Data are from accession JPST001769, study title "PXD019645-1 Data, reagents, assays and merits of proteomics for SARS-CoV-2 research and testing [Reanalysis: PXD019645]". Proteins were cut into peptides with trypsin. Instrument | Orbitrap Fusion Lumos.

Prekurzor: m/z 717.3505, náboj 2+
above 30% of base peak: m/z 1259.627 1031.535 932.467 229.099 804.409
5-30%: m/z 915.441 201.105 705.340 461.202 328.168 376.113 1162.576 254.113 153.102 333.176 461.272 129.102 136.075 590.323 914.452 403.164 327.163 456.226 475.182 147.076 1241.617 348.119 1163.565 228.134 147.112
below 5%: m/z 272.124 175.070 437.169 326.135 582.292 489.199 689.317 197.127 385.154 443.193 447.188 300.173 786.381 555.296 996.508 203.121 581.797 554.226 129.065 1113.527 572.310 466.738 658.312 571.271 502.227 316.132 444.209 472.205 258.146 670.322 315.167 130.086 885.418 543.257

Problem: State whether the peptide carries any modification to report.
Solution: Negative.

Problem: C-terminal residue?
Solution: Lysine, K.

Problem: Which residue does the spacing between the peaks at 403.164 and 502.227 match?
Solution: Observed 99.063, residue mass 99.068, matched to valine (V).

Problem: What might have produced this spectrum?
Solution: SSPMVQVDEKGEK
Confidence: firm
Alternatives: none

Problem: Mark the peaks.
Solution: 129.102 (y1-H2O), 130.086 (y1-NH3), 147.076 (a2), 147.112 (y1), 175.070 (b2), 201.105 (PM-CO internal), 228.134 (VQ internal), 229.099 (PM internal), 254.113 (b3-H2O), 258.146 (y2-H2O), 272.124 (b3), 315.167 (y3-H2O), 316.132 (SPM internal), 328.168 (PMV internal), 333.176 (y3), 385.154 (b4-H2O), 403.164 (b4), 444.209 (EKGE internal), 456.226 (PMVQ internal), 461.272 (y4), 466.738 (y8++), 472.205 (QVDE internal), 502.227 (b5), 555.296 (PMVQV internal), 581.797 (y10++), 670.322 (PMVQVD internal), 705.340 (y6), 804.409 (y7), 914.452 (y8-H2O), 915.441 (y8-NH3), 932.467 (y8), 1031.535 (y9), 1162.576 (y10), 1241.617 (y11-H2O), 1259.627 (y11)

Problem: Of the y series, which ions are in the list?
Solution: y1, y3, y4, y6, y7, y8, y9, y10 and y11.

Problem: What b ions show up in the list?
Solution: b2, b3, b4 and b5.